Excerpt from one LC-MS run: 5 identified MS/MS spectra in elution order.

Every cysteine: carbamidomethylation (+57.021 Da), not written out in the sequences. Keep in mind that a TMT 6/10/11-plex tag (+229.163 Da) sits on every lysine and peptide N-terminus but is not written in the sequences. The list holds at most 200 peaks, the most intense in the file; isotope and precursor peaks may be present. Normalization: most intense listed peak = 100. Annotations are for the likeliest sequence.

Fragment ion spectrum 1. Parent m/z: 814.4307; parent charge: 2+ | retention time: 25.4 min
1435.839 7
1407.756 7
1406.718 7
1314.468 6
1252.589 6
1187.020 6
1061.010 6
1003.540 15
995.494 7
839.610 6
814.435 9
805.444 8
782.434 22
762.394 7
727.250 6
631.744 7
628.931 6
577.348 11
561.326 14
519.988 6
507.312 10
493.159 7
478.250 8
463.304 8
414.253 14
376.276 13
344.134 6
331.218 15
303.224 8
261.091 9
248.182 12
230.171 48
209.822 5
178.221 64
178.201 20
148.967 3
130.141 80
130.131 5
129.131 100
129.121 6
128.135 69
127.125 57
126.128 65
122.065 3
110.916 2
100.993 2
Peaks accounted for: 129.131 [tag reporter], 130.141 [tag reporter], 128.135 [tag reporter], 126.128 [tag reporter], 127.125 [tag reporter], 230.171 [tag ion], 782.434 [p-CH4SO(2+)], 331.218 [b1], 1003.540 [y7], 561.326 [b3-CH4SO], 414.253 [b2-CH4SO], 376.276 [y1], 577.348 [y3], 814.435 [p(2+)], 463.304 [y2], 303.224 [a1], 805.444 [y5], 478.250 [b2], 1252.589 [b9], 130.131 [tag reporter]
Leading candidate: TM(+15.99)FPTNNNSK
P(correct): 0.99
Calculated mass: 1626.8441 Da
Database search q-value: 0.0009

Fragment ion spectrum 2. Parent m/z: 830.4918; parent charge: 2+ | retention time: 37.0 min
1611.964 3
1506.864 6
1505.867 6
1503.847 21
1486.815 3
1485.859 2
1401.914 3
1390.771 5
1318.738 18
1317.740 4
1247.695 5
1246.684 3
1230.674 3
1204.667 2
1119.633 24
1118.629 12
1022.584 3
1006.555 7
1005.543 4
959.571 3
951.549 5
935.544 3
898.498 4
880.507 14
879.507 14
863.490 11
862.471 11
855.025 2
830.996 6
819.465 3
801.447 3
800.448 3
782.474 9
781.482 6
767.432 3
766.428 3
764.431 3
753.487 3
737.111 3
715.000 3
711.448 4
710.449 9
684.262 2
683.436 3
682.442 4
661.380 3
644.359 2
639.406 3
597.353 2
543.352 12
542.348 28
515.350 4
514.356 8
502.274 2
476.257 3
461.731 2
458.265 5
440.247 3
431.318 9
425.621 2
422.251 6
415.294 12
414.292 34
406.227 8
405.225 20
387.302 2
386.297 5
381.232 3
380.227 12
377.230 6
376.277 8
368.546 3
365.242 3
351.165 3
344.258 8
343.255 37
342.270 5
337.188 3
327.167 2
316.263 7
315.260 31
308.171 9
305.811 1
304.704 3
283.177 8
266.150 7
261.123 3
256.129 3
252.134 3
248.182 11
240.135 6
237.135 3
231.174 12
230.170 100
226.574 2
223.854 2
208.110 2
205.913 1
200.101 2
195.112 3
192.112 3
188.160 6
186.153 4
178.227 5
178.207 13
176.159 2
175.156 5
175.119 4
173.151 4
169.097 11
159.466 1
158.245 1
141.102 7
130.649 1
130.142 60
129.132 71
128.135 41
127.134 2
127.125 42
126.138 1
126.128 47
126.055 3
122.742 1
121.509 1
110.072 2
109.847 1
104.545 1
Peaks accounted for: 230.170 [tag ion], 129.132 [tag reporter], 130.142 [tag reporter], 126.128 [tag reporter], 127.125 [tag reporter], 128.135 [tag reporter], 343.255 [b1], 414.292 [b2], 315.260 [a1], 542.348 [b3], 879.507 [y9], 880.507 [y9 iso1], 415.294 [b2 iso1], 231.174 [tag ion iso1], 1118.629 [y12], 543.352 [b3 iso1], 862.471 [y9-NH3], 710.449 [b5], 514.356 [a3], 344.258 [b1 iso1], 316.263 [a1 iso1], 266.150 [internal APP], 781.482 [b6], 240.135 [internal PAA], 422.251 [internal PPAR], 386.297 [a2], 458.265 [y5], 711.448 [b5 iso1], 682.442 [a5], 1317.740 [y14], 639.406 [b4], 753.487 [a6], 337.188 [internal PAAP], 440.247 [y5-H2O], 256.129 [internal PAS], 764.431 [y8-H2O], 1246.684 [y13], 387.302 [a2 iso1], 327.167 [internal PASA], 127.134 [tag reporter]
Leading candidate: IAQPAAPPARPASAL
P(correct): 0.99
Calculated mass: 1658.9671 Da
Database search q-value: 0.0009

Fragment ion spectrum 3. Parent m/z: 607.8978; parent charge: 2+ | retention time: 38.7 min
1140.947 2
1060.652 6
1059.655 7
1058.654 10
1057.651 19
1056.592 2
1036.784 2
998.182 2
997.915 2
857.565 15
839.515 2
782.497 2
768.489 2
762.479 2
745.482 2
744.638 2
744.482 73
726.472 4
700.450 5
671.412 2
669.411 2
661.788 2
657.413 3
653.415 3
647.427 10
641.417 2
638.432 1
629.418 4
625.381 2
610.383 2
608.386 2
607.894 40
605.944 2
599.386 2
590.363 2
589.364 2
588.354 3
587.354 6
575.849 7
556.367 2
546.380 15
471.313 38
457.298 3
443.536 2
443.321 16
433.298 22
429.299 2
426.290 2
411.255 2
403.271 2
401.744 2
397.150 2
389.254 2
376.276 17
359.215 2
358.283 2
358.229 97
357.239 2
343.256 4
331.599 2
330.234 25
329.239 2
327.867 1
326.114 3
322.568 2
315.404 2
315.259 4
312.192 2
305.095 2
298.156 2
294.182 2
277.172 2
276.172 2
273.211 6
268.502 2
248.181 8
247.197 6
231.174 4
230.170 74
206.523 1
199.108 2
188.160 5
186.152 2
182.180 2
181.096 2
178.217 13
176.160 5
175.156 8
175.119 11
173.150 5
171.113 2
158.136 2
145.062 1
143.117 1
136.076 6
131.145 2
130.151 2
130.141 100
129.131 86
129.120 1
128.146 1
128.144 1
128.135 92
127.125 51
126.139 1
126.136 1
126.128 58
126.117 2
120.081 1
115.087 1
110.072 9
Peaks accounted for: 130.141 [tag reporter], 358.229 [b1], 128.135 [tag reporter], 129.131 [tag reporter], 230.170 [tag ion], 744.482 [y5], 126.128 [tag reporter], 127.125 [tag reporter], 607.894 [p(2+)], 471.313 [b2], 330.234 [a1], 433.298 [y2], 376.276 [y1], 443.321 [a2], 546.380 [y3], 857.565 [y6], 647.427 [y4], 629.418 [y4-H2O], 231.174 [tag ion iso1], 726.472 [y5-H2O], 669.411 [b4], 181.096 [internal PT-H2O], 199.108 [internal PT], 782.497 [b5], 839.515 [b6], 745.482 [y5 iso1], 131.145 [tag reporter], 294.182 [internal IPT-H2O], 641.417 [a4], 599.386 [p-NH3(2+)], 126.117 [tag reporter], 312.192 [internal IPT], 171.113 [internal LG], 126.136 [tag reporter], 143.117 [internal LG-CO]
Leading candidate: QIPTLGK
P(correct): 0.99
Calculated mass: 1213.7800 Da
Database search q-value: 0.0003

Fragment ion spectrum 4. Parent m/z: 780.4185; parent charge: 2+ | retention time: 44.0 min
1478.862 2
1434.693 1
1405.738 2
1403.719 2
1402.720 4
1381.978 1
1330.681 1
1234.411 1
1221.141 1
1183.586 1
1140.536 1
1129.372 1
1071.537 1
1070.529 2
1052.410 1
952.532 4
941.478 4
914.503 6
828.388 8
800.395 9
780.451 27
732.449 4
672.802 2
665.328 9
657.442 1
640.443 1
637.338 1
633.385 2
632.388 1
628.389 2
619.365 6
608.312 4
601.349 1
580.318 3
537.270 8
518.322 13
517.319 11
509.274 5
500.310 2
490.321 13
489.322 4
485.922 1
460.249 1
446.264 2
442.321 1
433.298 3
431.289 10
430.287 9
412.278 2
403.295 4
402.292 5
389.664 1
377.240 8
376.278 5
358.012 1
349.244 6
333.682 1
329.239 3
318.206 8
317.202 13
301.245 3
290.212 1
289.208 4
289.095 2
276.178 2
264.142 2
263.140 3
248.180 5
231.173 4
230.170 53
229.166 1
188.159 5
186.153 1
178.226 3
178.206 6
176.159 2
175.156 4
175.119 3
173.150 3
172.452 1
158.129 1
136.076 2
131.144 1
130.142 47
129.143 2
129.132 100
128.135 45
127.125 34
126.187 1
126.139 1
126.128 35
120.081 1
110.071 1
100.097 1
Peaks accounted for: 129.132 [tag reporter], 230.170 [tag ion], 130.142 [tag reporter], 128.135 [tag reporter], 126.128 [tag reporter], 127.125 [tag reporter], 490.321 [y3], 800.395 [a5], 665.328 [b4], 537.270 [b2], 828.388 [b5], 377.240 [b1], 619.365 [y4], 349.244 [a1], 509.274 [a2], 376.278 [y1], 941.478 [b6], 732.449 [y5], 608.312 [b3], 231.173 [tag ion iso1], 952.532 [y7], 580.318 [a3], 433.298 [y2], 1070.529 [b7], 289.095 [internal CAG], 136.076 [imm. Y], 129.143 [tag reporter], 601.349 [y4-H2O], 1071.537 [b7 iso1], 131.144 [tag reporter], 637.338 [a4], 1183.586 [y9], 120.081 [imm. F]
Leading candidate: FCAGYLEGGK
P(correct): 0.99
Calculated mass: 1558.8219 Da
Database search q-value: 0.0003

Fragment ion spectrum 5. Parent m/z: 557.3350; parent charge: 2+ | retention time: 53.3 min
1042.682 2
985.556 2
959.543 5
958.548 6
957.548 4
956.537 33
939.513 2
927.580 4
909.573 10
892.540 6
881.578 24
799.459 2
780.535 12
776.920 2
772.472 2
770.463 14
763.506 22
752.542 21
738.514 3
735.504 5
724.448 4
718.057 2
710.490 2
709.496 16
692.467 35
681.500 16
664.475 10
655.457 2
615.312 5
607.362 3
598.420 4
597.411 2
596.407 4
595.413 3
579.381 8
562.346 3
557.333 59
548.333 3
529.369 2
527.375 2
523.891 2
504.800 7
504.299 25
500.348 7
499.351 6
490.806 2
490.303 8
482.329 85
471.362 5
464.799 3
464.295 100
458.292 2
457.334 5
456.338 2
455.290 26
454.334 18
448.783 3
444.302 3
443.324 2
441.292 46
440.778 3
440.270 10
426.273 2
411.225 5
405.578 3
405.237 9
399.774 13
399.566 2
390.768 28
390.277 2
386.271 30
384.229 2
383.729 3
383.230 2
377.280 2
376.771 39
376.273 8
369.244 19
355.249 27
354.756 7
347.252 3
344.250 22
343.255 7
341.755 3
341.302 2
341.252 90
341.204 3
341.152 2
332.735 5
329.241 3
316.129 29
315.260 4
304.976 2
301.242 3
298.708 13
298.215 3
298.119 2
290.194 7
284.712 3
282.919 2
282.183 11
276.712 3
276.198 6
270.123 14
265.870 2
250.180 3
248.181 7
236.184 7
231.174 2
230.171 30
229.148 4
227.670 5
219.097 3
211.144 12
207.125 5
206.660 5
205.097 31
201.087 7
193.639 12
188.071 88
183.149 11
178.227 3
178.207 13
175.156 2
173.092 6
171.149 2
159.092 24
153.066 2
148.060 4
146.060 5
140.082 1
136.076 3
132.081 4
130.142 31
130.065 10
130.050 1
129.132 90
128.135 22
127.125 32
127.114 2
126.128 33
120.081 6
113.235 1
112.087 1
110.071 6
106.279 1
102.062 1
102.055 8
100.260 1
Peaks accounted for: 129.132 [tag reporter], 482.329 [b2-NH3], 557.333 [p(2+)], 692.467 [b4-NH3], 126.128 [tag reporter], 127.125 [tag reporter], 130.142 [tag reporter], 205.097 [y1], 386.271 [b1], 230.171 [tag ion], 316.129 [y2-H2O], 390.768 [b5(2+)], 355.249 [b4(2+)], 455.290 [b6(2+)], 881.578 [a6], 159.092 [imm. W], 763.506 [b5-NH3], 128.135 [tag reporter], 709.496 [b4], 681.500 [a4], 780.535 [b5], 282.183 [internal PLA], 909.573 [b6], 102.055 [imm. E], 579.381 [b3-NH3], 892.540 [b6-NH3], 499.351 [b2], 615.312 [y5], 471.362 [a2], 411.225 [internal PLAE], 596.407 [b3], 548.333 [p-H2O(2+)], 231.174 [tag ion iso1], 597.411 [b3 iso1], 112.087 [imm. R-NH3]
Leading candidate: RIPLAEW
P(correct): 0.95
Calculated mass: 1112.6545 Da
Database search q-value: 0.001

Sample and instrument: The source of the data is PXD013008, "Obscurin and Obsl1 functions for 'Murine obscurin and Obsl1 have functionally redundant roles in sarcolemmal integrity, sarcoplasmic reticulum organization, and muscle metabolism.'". The sample analysed here came from Mus musculus. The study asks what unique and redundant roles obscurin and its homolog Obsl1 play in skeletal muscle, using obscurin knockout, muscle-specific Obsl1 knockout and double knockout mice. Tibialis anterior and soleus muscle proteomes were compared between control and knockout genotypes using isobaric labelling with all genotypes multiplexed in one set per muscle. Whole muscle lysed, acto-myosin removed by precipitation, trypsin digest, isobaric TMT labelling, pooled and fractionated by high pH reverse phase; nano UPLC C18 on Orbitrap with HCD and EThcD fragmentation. Experimental condition: run type: fraction series; material: soleus muscle. The proteins were cleaved with trypsin. These are HCD spectra acquired on LTQ Orbitrap Elite.